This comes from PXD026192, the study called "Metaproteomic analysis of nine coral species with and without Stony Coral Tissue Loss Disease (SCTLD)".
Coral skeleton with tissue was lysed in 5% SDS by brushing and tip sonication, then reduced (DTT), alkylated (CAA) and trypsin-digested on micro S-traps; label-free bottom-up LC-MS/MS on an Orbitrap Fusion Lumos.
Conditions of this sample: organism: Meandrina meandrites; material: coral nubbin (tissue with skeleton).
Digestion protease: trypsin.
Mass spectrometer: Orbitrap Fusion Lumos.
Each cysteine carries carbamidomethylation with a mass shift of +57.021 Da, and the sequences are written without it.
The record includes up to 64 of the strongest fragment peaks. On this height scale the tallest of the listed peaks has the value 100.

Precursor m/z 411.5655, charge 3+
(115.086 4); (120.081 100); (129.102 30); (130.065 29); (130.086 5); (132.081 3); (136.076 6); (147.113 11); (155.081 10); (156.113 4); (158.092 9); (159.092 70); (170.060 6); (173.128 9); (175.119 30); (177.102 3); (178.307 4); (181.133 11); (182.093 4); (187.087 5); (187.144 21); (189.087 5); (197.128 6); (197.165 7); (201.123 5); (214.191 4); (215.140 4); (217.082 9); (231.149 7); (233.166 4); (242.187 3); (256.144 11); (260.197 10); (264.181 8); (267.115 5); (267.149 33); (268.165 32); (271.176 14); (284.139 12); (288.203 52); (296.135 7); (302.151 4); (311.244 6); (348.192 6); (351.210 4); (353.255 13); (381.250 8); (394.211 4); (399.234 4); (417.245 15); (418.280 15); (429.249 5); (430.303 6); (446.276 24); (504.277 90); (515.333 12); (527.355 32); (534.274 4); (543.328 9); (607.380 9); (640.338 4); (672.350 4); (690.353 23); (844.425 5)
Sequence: KIGFPWSEIR, secure
Monoisotopic mass: 1231.6713 Da | Mass error: +2.7 ppm | Bonds covered: 7 of 9 | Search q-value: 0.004 | Peptide ends: one end was not made by the enzyme | Order not shown by the fragments: K1-I2, G3-F4
Explained peaks:
imm(F)	120.081
y4	504.277
imm(W)	159.092
y2	288.203
y1	175.119
b4	446.276
y5	690.353
y3	417.245
a4	418.280
y2-NH3	271.176
a5	515.333
int PW	284.139
int PW-CO	256.144
b5	543.328
y1-NH3	158.092
int SE	217.082
int SE-CO	189.087
b4-NH3	429.249
int GFP	302.151
y3-H2O	399.234
y6²⁺	394.211
a2	214.191
y5-H2O	672.350
b2	242.187